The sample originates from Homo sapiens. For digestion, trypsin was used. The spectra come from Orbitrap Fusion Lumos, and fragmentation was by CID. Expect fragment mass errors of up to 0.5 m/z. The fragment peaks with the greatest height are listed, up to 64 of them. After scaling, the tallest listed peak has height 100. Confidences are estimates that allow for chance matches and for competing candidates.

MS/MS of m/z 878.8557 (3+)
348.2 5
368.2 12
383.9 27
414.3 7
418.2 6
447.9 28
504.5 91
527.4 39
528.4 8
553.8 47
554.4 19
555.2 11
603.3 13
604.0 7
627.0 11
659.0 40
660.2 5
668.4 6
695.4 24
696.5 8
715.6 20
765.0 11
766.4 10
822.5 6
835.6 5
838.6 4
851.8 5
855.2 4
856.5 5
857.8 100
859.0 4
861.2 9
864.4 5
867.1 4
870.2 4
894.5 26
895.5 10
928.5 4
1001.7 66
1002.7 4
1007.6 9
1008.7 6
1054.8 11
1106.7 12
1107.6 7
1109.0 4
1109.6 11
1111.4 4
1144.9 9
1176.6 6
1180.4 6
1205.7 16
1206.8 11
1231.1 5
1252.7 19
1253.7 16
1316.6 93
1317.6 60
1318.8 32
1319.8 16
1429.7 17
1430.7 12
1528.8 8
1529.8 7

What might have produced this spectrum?
[TMT6plex]-LAIPAAQLVVLPYQM[Oxidation]LLHAATR
P(correct): 99%

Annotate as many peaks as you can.
348.2	b5(2+)
383.9	b6(2+)
414.3	b2
418.2	y4
447.9	b7(2+)
504.5	b8(2+) or y13-H2O(3+)
527.4	b3
528.4	b3 13C
553.8	b9(2+)
555.2	y5
603.3	b10(2+)
659.0	y11(2+)
668.4	y6
695.4	b5
696.5	b5 13C
715.6	y12(2+)
765.0	y13(2+) or y21(3+)
766.4	b6
894.5	b7
895.5	b7 13C
928.5	y8
1007.6	b8
1008.7	b8 13C
1054.8	y19(2+)
1106.7	b9
1107.6	b9 13C
1109.6	b18(2+)
1144.9	b19(2+)
1180.4	b20(2+)
1205.7	b10
1206.8	b10 13C
1316.6	y11
1317.6	y11 13C
1429.7	y12
1430.7	y12 13C
1528.8	y13
1529.8	y13 13C